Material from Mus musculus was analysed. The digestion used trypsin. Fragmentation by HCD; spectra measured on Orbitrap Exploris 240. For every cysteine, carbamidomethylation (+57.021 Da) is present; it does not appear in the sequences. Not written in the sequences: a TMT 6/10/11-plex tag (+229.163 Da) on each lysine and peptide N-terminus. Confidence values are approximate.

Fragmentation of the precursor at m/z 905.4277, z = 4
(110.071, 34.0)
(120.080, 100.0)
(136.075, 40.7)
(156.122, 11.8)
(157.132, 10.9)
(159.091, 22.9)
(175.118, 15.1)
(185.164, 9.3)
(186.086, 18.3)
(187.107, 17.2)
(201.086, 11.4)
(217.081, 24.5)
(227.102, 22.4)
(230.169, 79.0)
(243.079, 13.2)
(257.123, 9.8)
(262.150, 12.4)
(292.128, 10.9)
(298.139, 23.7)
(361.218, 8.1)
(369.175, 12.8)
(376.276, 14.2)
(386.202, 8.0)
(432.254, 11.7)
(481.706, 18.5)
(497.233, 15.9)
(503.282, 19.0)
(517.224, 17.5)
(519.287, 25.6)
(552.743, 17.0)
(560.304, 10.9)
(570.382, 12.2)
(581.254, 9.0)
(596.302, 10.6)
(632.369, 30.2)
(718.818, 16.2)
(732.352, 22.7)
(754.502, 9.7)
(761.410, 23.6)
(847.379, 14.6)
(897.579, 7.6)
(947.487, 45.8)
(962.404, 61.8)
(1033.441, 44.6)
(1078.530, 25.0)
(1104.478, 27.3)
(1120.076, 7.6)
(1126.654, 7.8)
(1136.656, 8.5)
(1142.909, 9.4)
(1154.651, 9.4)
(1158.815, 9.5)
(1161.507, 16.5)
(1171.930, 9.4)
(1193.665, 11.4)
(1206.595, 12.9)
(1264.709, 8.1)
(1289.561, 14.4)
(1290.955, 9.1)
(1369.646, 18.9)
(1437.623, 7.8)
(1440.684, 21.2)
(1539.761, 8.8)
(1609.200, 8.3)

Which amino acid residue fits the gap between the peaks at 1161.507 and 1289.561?
The peaks are 128.054 apart, matching glutamine (Q) with residue mass 128.059.

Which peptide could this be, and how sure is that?
1) LCGGDDDAAGQFFPEAAQVAYQMWELSAVSR (0.99)

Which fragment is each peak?
175.118: y1 +R
262.150: y2 +S
361.218: y3 +V
432.254: y4 +A
519.287: y5 +S
632.369: y6 +L
761.410: y7 +E
947.487: y8 +W
1078.530: y9 +M
1206.595: y10 +Q
1369.646: y11 +Y
1440.684: y12 +A
1539.761: y13 +V
503.282: b2 +LC
560.304: b3 +G
732.352: b5 +GD
847.379: b6 +D
962.404: b7 +D
1033.441: b8 +A
1104.478: b9 +A
1161.507: b10 +G
1289.561: b11 +Q
186.086: int(GQ)
187.107: int(VS)
201.086: int(EA)
227.102: int(PE)
257.123: int(AGQ)
292.128: int(YQ)
298.139: int(PEA)
369.175: int(PEAA)
497.233: int(PEAAQ)
596.302: int(PEAAQV)
120.080: F immonium
136.075: Y immonium
159.091: W immonium
230.169: tag ion

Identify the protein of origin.
Annexin A6 (Anxa6, P14824), residues 320 to 350 (shared; other genes: 1).